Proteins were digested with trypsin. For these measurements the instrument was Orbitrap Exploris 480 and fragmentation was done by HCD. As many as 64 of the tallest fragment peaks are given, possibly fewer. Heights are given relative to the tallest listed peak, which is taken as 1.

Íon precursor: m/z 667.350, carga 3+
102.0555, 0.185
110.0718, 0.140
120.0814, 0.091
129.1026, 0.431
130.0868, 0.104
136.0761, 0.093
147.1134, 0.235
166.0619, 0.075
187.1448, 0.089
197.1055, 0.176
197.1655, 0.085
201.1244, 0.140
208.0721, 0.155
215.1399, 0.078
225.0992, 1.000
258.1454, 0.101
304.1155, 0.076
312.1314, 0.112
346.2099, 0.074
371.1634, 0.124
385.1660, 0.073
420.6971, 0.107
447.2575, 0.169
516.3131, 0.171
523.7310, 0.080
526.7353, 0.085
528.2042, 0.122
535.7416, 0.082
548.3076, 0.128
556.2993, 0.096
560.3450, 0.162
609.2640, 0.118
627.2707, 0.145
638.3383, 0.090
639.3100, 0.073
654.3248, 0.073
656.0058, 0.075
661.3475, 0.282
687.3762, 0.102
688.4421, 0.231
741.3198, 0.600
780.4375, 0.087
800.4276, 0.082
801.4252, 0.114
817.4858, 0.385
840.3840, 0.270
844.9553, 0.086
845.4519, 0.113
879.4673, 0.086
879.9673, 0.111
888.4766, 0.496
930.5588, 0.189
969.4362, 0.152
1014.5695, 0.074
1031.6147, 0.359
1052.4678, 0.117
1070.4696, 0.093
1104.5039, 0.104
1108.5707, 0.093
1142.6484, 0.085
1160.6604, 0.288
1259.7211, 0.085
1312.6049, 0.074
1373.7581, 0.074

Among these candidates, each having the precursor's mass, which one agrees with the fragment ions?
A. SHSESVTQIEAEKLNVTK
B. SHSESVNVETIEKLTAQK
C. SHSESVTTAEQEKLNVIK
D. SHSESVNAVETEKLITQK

It is B, SHSESVNVETIEKLTAQK. Ion types: b and y; matched: 10 for A, 28 for B, 10 for C and 13 for D.

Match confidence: 0.99
Fragment assignments:
ion	m/z
y1+	147.1134
y3+	346.2099
y4+	447.2575
y5+	560.3450
y6+	688.4421
y7+	817.4858
y8+	930.5588
y9+	1031.6147
y9++	516.3131
y10+	1160.6604
y11+	1259.7211
y12+	1373.7581
y12++	687.3762
y14++	780.4375
y15++	844.9553
y16++	888.4766
y17+++	638.3383
b2+	225.0992
b3+	312.1314
b5+	528.2042
b6+	627.2707
b7+	741.3198
b7++	371.1634
b8+	840.3840
b8++	420.6971
b9+	969.4362
b10+	1070.4696
b10++	535.7416
b12+	1312.6049
y1-H2O+	129.1026
y1-NH3+	130.0868
y2-NH3+	258.1454
y9-NH3+	1014.5695
y10-H2O+	1142.6484
y16-H2O++	879.4673
y16-NH3++	879.9673
b6-H2O+	609.2640
b10-H2O+	1052.4678
b10-H2O++	526.7353
a2+	197.1055
precursor-H2O+++	661.3475
int. TI-CO	187.1448
int. TI	215.1399
int. SES	304.1155
immonium E	102.0555
immonium H	110.0718
y15++ isotope	845.4519